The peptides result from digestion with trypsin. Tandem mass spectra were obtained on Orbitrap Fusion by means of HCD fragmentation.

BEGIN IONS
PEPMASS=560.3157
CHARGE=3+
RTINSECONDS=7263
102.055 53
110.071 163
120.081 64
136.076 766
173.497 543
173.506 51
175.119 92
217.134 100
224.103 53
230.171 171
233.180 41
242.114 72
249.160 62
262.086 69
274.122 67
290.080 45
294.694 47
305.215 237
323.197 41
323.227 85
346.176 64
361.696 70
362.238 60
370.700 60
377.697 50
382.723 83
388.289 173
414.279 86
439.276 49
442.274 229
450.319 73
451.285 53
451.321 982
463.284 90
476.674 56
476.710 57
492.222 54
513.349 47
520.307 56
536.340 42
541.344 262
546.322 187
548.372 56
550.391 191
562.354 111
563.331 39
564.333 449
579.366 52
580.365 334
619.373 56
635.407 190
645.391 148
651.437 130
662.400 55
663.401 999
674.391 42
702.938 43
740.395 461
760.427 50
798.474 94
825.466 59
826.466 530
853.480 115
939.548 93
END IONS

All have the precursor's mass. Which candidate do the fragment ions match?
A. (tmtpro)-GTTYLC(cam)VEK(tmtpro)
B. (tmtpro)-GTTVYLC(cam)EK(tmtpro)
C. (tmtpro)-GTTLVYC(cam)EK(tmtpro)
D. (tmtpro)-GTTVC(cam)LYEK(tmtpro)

Candidate B. Number of matched b and y ions: 5 for A, 11 for B, 8 for C and 6 for D.

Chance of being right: 0.99
Annotation:
- 102.055: Imm-E
- 136.076: Imm-Y
- 262.086: internal C(cam)E-28
- 274.122: internal LC(cam)
- 290.080: internal C(cam)E
- 305.215: intact tag
- 361.696: y3-18^2+
- 362.238: b1
- 370.700: y3^2+
- 451.321: y1
- 463.284: b2
- 536.340: a3
- 546.322: b3-18
- 562.354: y2-18
- 564.333: b3
- 580.365: y2
- 635.407: a4
- 645.391: b4-18
- 663.401: b4
- 740.395: y3
- 798.474: a5
- 826.466: b5
- 853.480: y4
- 939.548: b6